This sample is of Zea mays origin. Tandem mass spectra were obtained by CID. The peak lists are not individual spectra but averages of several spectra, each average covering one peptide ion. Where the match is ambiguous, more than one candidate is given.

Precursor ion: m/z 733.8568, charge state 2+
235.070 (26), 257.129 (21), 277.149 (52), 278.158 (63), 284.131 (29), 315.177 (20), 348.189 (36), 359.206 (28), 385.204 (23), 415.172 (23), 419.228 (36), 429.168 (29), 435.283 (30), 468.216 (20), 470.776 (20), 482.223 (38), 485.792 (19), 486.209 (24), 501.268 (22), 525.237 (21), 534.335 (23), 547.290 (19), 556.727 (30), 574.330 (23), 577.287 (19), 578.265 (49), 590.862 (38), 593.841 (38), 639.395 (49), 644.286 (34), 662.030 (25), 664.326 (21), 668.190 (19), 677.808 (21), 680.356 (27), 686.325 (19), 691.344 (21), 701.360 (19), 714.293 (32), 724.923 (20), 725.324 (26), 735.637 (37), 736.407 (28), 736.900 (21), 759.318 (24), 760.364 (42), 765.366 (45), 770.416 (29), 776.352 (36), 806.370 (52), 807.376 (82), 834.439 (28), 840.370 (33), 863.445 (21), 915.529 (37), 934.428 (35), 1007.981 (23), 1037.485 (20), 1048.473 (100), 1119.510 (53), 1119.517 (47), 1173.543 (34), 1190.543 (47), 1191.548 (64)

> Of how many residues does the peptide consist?
Its length is 12 residues.

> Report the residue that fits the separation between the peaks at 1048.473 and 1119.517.
Observed 71.044, residue mass 71.037, matched to alanine (A).

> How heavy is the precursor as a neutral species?
Multiplying (m/z − 1.00728) by 2 gives a neutral mass of 1465.699 Da.

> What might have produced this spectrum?
LYAANQDIFFQH
Confidence in the match: very high

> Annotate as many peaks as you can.
284.131 [y2+]; 578.265 [y4+]; 691.344 [y5+]; 806.370 [y6+]; 934.428 [y7+]; 1048.473 [y8+]; 1119.517 [y9+]; 1190.543 [y10+]; 277.149 [b2+]; 348.189 [b3+]; 419.228 [b4+]; 776.352 [b7+]; 1173.543 [y10-NH3+]; 644.286 [b6-NH3+]; 759.318 [b7-NH3+]; 725.324 [p-NH3++]; 429.168 [internal ANQD]; 1191.548 [y10+ M+1]

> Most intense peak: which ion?
The m/z 1048.473 peak is y8+, meaning the last 8 residues (NQDIFFQH), charge 1+.